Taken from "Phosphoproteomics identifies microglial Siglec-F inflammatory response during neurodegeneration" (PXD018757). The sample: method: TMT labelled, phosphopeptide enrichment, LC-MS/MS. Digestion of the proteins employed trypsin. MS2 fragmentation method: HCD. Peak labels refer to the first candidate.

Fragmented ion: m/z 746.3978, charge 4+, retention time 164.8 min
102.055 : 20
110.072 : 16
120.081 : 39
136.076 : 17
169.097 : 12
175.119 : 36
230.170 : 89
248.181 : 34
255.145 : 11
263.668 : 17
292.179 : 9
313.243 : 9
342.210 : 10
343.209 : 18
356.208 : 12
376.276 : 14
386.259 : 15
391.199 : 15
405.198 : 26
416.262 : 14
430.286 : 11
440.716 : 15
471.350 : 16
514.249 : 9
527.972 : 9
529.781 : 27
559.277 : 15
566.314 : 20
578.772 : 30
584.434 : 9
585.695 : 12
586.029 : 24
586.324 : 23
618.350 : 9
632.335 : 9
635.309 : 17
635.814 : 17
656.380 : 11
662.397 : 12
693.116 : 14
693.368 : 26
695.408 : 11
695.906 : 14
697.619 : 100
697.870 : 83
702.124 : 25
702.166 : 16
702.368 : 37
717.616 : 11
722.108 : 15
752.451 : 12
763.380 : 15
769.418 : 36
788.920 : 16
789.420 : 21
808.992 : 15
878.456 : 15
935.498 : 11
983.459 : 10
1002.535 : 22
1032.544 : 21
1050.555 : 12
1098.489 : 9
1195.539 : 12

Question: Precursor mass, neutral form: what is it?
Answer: Evaluating 4 × (m/z − 1.00728) gives 2981.562 Da.

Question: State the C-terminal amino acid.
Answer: R, that is, arginine.

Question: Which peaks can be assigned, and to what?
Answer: 102.06 is imm(E); 120.08 is imm(F); 175.12 is y1; 230.17 is tag ion; 255.15 is y2-NH3; 263.67 is b3-H3PO4++; 292.18 is b4-H3PO4++; 343.21 is y3; 356.21 is b5-H3PO4++; 405.20 is b5++; 440.72 is b6++; 514.25 is b7++; 529.78 is b8-H3PO4++; 559.28 is y5; 578.77 is b8++; 584.43 is int ILK[+229.1629]; 586.32 is b9-H3PO4++; 618.35 is b12+++; 635.31 is b9++; 635.81 is b9++ iso1; 695.41 is y11-H3PO4++; 695.91 is y11-H3PO4++ iso1; 769.42 is y7; 935.50 is y9-H3PO4; 1032.54 is y10-H3PO4

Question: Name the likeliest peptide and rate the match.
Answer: [+229.1629]-RAS[+79.9663]GQAFELILK[+229.1629]PPS[+79.9663]PISEAPR
Est. probability: 0.99

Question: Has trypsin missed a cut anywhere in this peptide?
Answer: Yes, 1: after R1.

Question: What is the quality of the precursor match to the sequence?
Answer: Error in ppm: +2.5 (calculated m/z 746.3959).

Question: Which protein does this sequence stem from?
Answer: Stathmin-2 (Stmn2, P55821), residues 48 to 69.

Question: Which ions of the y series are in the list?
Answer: y1, y3, y5 and y7.